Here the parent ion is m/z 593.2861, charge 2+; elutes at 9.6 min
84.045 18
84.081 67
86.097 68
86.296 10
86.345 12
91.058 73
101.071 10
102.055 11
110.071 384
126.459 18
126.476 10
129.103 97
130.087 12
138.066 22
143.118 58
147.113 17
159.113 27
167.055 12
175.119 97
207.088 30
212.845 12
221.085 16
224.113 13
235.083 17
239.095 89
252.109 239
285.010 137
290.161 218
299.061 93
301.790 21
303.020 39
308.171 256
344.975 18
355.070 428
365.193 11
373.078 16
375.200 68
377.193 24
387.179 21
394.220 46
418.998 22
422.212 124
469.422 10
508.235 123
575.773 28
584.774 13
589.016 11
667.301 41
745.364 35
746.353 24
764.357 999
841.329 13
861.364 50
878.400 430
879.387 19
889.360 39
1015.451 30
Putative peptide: GLHNPYEAER, confident
Precursor mass error: +0.2 ppm
Bonds covered: 6 of 9
Specificity: one end was not made by the enzyme
Marked peaks: imm E-H2O at 84.05, imm L/I at 86.10, imm E at 102.06, imm H at 110.07, a2 at 143.12, y1 at 175.12, internal HN-CO at 224.11, internal HN at 252.11, b3-H2O at 290.16, b3 at 308.17, internal LHN at 365.19, y3 at 375.20, a4 at 394.22, b4 at 422.21, y8 2+ at 508.24, p-NH3 2+ at 584.77, y5 at 667.30, y6-H2O at 746.35, y6 at 764.36, y7-NH3 at 861.36, y7 at 878.40, y8 at 1015.45

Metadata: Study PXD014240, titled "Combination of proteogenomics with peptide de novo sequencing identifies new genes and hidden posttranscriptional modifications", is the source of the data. The sample derives from Sordaria macrospora. The sample: strain: R19027 (wild type); genotype: wild type; genome: PRJNA391581; material: mycelium; time: 7 days; medium: BMM liquid medium; method: trypsin digestion, pH 8. Protease: trypsin.